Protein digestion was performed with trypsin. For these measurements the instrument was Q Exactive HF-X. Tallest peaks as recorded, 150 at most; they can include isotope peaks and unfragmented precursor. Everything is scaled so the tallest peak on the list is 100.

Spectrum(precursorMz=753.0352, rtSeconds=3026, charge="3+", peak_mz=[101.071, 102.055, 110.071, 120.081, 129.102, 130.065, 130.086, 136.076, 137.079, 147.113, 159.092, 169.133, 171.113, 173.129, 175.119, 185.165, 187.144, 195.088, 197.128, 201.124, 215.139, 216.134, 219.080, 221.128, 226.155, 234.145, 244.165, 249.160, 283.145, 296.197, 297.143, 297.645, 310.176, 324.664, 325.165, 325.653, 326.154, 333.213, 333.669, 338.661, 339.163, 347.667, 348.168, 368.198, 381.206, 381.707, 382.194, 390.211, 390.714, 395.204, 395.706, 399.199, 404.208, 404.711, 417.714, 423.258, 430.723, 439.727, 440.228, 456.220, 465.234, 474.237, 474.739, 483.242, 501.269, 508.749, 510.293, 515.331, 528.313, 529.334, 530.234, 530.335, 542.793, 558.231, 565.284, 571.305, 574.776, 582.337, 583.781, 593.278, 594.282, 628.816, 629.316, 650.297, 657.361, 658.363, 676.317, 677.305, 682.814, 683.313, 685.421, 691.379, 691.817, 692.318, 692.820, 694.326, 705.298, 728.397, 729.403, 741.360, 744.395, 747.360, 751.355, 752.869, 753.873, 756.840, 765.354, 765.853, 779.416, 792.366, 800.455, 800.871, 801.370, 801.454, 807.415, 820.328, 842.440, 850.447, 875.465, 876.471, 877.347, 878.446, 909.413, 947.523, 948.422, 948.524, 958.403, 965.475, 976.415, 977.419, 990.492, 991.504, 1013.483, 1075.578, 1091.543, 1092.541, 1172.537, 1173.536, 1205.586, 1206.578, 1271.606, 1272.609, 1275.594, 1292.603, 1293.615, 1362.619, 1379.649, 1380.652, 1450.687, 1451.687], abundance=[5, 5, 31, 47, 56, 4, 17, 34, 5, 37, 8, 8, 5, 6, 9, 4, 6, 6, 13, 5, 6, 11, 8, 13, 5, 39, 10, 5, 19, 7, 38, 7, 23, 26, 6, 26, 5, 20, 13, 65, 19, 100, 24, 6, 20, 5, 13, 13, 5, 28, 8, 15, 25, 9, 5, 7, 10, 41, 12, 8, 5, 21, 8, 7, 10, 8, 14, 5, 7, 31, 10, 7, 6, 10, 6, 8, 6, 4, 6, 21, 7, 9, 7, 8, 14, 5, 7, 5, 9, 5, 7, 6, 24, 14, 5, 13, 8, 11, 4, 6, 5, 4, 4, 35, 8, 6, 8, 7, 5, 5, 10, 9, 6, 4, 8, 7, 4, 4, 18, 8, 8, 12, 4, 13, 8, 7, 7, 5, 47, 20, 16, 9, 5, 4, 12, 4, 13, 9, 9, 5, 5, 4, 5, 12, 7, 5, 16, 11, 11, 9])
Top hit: (+27.99)-RVDGHTLASSNTDFAFSLYK
Confidence in the match: 70%
Neutral mass: 2256.084 Da
Ion assignments: 147.11 [y1] | 310.18 [y2] | 423.26 [y3] | 510.29 [y4] | 657.36 [y5] | 728.40 [y6] | 875.47 [y7] | 990.49 [y8] | 1091.54 [y9] | 1205.59 [y10] | 1379.65 [y12] | 1450.69 [y13] | 399.20 [b3] | 456.22 [b4] | 593.28 [b5] | 297.14 [b5++] | 694.33 [b6] | 347.67 [b6++] | 807.42 [b7] | 404.21 [b7++] | 878.45 [b8] | 439.73 [b8++] | 965.48 [b9] | 483.24 [b9++] | 583.78 [b11++] | 691.82 [b13++] | 765.35 [b14++] | 800.87 [b15++] | 129.10 [y1-H2O] | 130.09 [y1-NH3] | 1275.59 [y11-NH3] | 1362.62 [y12-NH3] | 676.32 [b6-H2O] | 677.31 [b6-NH3] | 338.66 [b6-H2O++] | 395.20 [b7-H2O++] | 430.72 [b8-H2O++] | 474.24 [b9-H2O++] | 574.78 [b11-H2O++] | 682.81 [b13-H2O++] | 756.84 [b14-NH3++] | 909.41 [b17-NH3++] | 565.28 [a5] | 779.42 [a7] | 850.45 [a8] | 747.36 [prec-NH3+++] | 173.13 [internal SL-CO] | 187.14 [internal TL-CO] | 195.09 [internal GH] | 197.13 [internal TL-H2O] | 201.12 [internal SL] | 215.14 [internal TL] | 110.07 [immonium H] | 120.08 [immonium F] | 136.08 [immonium Y] | 137.08 [immonium Y 13C] | 297.65 [b5++ 13C] | 339.16 [b6-H2O++ 13C] | 348.17 [b6++ 13C] | 395.71 [b7-H2O++ 13C] | 404.71 [b7++ 13C] | 440.23 [b8++ 13C] | 474.74 [b9-H2O++ 13C] | 594.28 [b5 13C] | 658.36 [y5 13C] | 683.31 [b13-H2O++ 13C] | 692.32 [b13++ 13C] | 692.82 [b13++ 13C2] | 729.40 [y6 13C] | 765.85 [b14++ 13C] | 801.37 [b15++ 13C] | 876.47 [y7 13C] | 991.50 [y8 13C] | 1092.54 [y9 13C] | 1380.65 [y12 13C] | 1451.69 [y13 13C]